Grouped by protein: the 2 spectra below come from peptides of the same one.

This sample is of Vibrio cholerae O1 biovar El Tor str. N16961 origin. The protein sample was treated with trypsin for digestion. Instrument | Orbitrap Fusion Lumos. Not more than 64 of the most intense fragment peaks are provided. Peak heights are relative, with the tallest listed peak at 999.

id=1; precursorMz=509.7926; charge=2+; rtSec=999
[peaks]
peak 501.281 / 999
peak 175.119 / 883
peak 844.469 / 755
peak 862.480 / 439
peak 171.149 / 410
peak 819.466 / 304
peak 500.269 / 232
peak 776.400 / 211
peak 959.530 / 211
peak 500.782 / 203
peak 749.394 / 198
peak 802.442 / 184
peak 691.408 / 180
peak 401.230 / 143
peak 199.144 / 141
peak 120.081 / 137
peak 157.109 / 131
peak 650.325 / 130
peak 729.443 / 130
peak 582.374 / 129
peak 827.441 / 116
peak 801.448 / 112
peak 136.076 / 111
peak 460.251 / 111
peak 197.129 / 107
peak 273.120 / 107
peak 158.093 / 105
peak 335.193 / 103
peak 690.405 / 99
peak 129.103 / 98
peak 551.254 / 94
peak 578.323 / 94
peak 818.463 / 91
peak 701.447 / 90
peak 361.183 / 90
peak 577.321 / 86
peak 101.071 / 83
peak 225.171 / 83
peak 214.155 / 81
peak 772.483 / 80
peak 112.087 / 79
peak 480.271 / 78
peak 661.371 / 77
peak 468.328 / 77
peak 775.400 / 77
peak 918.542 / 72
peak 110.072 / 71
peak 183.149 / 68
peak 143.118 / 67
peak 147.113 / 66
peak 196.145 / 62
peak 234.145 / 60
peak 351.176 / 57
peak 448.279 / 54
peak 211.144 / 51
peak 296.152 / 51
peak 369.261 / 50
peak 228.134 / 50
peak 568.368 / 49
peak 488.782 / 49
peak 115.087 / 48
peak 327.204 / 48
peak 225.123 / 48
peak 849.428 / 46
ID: RLVVGGFDR
How sure: 99%
Explained peaks: 175.119 [y1]; 551.254 [y5]; 650.325 [y6]; 749.394 [y7]; 862.480 [y8]; 369.261 [b3]; 468.328 [b4]; 582.374 [b6]; 729.443 [b7]; 844.469 [b8]; 157.109 [y1-H2O]; 158.093 [y1-NH3]; 273.120 [y2-NH3]; 827.441 [b8-NH3]; 701.447 [a7]; 501.281 [parent-NH3²⁺]; 112.087 [R-NH3 immonium]; 120.081 [F immonium]
Likely co-fragmented peptide: VVQIEITSK (2+, m/z 508.80): 147.113 [y1]; 199.144 [b2]; 234.145 [y2]; 327.204 [b3]; 335.193 [y3]; 448.279 [y4]; 577.321 [y5]; 690.405 [y6]; 818.463 [y7]

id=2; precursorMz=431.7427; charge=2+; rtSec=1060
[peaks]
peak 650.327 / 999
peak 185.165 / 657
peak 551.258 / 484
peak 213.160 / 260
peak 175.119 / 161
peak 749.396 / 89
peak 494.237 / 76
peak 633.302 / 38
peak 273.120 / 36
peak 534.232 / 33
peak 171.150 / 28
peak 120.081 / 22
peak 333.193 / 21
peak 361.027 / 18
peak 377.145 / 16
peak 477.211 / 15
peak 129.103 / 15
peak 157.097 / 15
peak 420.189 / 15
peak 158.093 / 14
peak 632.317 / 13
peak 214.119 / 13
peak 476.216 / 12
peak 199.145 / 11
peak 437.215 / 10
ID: LVVGGFDR
How sure: 99%
Explained peaks: 175.119 [y1]; 437.215 [y3]; 494.237 [y4]; 551.258 [y5]; 650.327 [y6]; 749.396 [y7]; 213.160 [b2]; 158.093 [y1-NH3]; 273.120 [y2-NH3]; 420.189 [y3-NH3]; 477.211 [y4-NH3]; 534.232 [y5-NH3]; 632.317 [y6-H2O]; 633.302 [y6-NH3]; 185.165 [a2]; 129.103 [VG-CO internal]; 157.097 [VG internal]; 171.150 [VV-CO internal]; 199.145 [VV internal]; 214.119 [VGG internal]; 377.145 [GGFD internal]; 120.081 [F immonium]

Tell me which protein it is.
Lysine--tRNA ligase (lysS, Q9KU60).

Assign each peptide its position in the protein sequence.
RLVVGGFDR (245-253), LVVGGFDR (246-253).

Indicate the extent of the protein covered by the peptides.
Sequence coverage is 2% (9 of 510 residues).